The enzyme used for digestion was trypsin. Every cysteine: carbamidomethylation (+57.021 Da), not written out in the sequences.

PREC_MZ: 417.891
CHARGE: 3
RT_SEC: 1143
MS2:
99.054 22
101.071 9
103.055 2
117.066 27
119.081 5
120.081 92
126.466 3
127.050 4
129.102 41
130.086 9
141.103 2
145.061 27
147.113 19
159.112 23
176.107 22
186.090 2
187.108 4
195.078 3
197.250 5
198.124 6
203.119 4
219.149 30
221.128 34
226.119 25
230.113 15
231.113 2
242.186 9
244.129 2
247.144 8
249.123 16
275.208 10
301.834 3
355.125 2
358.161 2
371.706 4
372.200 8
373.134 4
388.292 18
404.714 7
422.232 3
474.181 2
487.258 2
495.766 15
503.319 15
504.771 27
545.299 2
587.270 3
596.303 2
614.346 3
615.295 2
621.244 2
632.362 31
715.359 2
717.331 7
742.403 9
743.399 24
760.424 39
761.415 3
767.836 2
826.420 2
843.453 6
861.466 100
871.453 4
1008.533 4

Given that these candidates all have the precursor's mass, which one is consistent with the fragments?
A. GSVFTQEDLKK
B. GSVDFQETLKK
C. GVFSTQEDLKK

Option A, GSVFTQEDLKK.

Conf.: 99%
Peak identities: 101.071 is immonium Q; 117.066 is a2+; 120.081 is immonium F; 127.050 is b2-H2O+; 129.102 is y1-H2O+; 130.086 is y1-NH3+; 145.061 is b2+; 147.113 is y1+; 159.112 is int. SV-CO; 187.108 is int. SV; 219.149 is int. VF-CO; 221.128 is int. FT-CO; 226.119 is b3-H2O+; 230.113 is int. TQ; 231.113 is int. FT-H2O; 242.186 is int. LK; 244.129 is b3+; 247.144 is int. VF; 249.123 is int. FT; 275.208 is y2+; 355.125 is int. QED-H2O; 358.161 is int. EDL; 371.706 is y6-H2O++; 372.200 is y6-NH3++; 373.134 is int. QED; 388.292 is y3+; 422.232 is y7-H2O++; 474.181 is int. TQED; 495.766 is y8-H2O++; 503.319 is y4+; 504.771 is y8++; 545.299 is y9-H2O++; 614.346 is y5-H2O+; 632.362 is y5+; 742.403 is y6-H2O+; 743.399 is y6-NH3+; 760.424 is y6+; 843.453 is y7-H2O+; 861.466 is y7+; 1008.533 is y8+